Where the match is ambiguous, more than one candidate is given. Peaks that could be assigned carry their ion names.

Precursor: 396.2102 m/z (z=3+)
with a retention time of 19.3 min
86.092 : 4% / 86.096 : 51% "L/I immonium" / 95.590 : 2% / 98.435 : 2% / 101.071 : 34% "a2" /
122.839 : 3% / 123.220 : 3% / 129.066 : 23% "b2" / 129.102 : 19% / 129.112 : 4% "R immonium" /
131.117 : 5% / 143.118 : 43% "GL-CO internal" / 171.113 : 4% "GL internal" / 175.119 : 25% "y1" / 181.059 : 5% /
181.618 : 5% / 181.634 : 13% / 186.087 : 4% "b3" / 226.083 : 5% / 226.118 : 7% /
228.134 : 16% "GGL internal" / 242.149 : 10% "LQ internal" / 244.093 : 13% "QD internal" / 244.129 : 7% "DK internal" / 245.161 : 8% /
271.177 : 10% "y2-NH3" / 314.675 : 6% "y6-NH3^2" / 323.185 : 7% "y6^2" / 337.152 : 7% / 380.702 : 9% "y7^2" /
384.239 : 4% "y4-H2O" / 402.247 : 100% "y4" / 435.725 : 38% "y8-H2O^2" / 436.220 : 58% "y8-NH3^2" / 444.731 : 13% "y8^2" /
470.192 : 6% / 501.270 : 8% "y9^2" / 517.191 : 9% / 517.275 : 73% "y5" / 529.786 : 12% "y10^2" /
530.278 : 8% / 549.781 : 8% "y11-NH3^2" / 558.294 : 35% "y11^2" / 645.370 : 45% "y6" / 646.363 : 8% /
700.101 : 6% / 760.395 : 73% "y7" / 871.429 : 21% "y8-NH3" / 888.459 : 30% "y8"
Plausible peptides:
#1 AGGLQDKDGGIR | near certain
Formula: C48H83N17O18
Calculated monoisotopic mass: 1185.6102 Da
Intensity explained: 86%
Observed mass: 1185.609 Da
Order not shown by the fragments: G9-I11

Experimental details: Biological source: Arabidopsis thaliana. Sample details: genotype: DCS1 overexpression (YFP tag); treatment: immunoprecipitation bait DCS1 (YFP tag). Proteins were digested with trypsin. Instrument: Orbitrap Fusion; fragmentation: HCD.